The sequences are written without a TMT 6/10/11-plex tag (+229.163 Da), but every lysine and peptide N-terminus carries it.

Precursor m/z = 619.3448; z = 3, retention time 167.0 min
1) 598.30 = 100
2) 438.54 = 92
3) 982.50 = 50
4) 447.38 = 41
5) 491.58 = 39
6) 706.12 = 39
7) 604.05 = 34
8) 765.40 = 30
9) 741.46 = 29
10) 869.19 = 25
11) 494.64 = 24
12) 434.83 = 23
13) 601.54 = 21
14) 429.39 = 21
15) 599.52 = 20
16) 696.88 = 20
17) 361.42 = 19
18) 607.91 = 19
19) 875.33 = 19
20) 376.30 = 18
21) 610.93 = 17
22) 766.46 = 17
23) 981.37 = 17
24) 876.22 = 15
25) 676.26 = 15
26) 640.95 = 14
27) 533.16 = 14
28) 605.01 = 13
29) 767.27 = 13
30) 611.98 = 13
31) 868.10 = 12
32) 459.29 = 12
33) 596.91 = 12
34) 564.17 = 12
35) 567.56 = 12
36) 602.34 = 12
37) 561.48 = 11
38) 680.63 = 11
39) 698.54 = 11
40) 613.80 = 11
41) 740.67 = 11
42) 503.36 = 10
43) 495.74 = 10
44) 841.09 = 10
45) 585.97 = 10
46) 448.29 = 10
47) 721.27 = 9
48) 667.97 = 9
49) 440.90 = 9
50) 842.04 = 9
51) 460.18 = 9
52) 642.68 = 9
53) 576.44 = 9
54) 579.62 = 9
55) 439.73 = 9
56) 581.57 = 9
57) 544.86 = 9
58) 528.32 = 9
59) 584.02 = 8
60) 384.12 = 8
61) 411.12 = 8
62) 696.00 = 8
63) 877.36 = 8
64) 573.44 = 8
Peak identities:
m/z 376.30: y1
m/z 447.38: y2
m/z 875.33: y6
m/z 438.54: y6^2
m/z 494.64: y7^2
m/z 706.12: y10^2
m/z 721.27: b5
m/z 434.83: b6^2
m/z 981.37: b7
m/z 491.58: b7^2
m/z 640.95: b10^2
m/z 740.67: b12^2
m/z 448.29: y2 isotope
Assignment: SGAYLFLPDSEAK
ID confidence: 0.99
Not ruled out: -
PTMs: only the fixed ones
Elemental formula: C80[13C]8H136N16[15N]2O25
Mass error: -0.4 ppm
Bond coverage: 7 of 12
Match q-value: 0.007
Source protein: Alpha-mannosidase 2x (Man2a2, Q8BRK9)
Residues: 811-823
Residues whose order the peaks leave open: S1-A3, Y4-L5, P8-S10

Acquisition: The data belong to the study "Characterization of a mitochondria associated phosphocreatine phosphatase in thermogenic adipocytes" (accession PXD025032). organism=Mus musculus. Proteins were cut into peptides with trypsin. For these measurements the instrument was Orbitrap Fusion Lumos and fragmentation was done by CID. Fragment masses are of low resolution, good to about 0.5 m/z.